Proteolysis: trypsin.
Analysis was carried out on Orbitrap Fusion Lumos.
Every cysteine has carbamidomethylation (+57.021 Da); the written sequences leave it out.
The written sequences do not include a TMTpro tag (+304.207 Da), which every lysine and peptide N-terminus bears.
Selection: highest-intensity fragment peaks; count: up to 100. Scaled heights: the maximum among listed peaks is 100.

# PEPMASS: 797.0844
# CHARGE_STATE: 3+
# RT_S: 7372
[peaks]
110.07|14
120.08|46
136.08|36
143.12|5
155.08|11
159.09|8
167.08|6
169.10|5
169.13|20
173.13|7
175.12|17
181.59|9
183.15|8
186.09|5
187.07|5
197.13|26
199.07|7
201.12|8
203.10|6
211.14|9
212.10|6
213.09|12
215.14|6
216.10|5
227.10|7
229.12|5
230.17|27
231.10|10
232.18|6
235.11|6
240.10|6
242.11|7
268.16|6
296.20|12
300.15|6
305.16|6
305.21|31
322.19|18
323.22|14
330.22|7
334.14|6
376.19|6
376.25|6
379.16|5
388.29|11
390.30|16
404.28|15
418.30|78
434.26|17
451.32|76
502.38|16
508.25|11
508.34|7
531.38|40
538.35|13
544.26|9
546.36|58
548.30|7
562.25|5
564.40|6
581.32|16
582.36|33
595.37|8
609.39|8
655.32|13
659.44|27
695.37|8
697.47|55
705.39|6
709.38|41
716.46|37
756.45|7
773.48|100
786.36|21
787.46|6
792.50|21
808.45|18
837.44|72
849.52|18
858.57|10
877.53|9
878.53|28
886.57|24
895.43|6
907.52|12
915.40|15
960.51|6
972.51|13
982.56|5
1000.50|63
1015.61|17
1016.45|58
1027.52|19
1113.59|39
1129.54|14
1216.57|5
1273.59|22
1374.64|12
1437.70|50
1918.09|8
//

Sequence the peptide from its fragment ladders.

The precursor ion (m/z 797.0844, charge 3+) has a neutral mass of 2388.231 Da.

y series | from C-terminus | start H2O + H+ (19.018):
y1 175.12: +156.10 = R
y2 322.19: +147.07 = F
y? 508.25: +186.06 = a gap that could be W, or A + D, or E + G
y? 655.32: +147.07 = F
y? 786.36: +131.04 = M
y? 915.40: +129.04 = E
y? 1016.45: +101.05 = T
y? 1129.54: +113.09 = L/I
y? 1216.57: +87.03 = S
y? 1273.59: +57.02 = G
y? 1374.64: +101.05 = T
From the last y ion to the intact peptide (MH+): 1014.60 = a gap, left open

Start at 1.007 (a proton) and follow the b series from the N-terminus:
b1 418.30: +417.29 = L/I with the terminal +304.21
b2 531.38: +113.08 = L/I
b3 659.44: +128.06 = Q
b4 716.46: +57.02 = G
b5 773.48: +57.02 = G
b6 886.57: +113.09 = L/I
b7 1015.61: +129.04 = E

What the steps support is LLQGGLETGSLTEMF<gap 186.06>FR; they leave the rest open. Each L may be isoleucine.

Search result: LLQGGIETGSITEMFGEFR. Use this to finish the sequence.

186.06 = GE (calculated 186.064)
The peptide's calculated mass is 2388.232 Da.

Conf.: high
Annotation: [(175.12, "y1"), (322.19, "y2"), (508.25, "y4"), (655.32, "y5"), (786.36, "y6"), (915.40, "y7"), (1016.45, "y8"), (1129.54, "y9"), (1216.57, "y10"), (1273.59, "y11"), (1374.64, "y12"), (418.30, "b1"), (531.38, "b2"), (659.44, "b3"), (716.46, "b4"), (773.48, "b5"), (886.57, "b6"), (1015.61, "b7"), (305.16, "y2-NH3"), (756.45, "b5-NH3"), (390.30, "a1"), (858.57, "a6"), (300.15, "GIE internal"), (334.14, "FGE internal"), (120.08, "imm F"), (305.21, "intact tag")]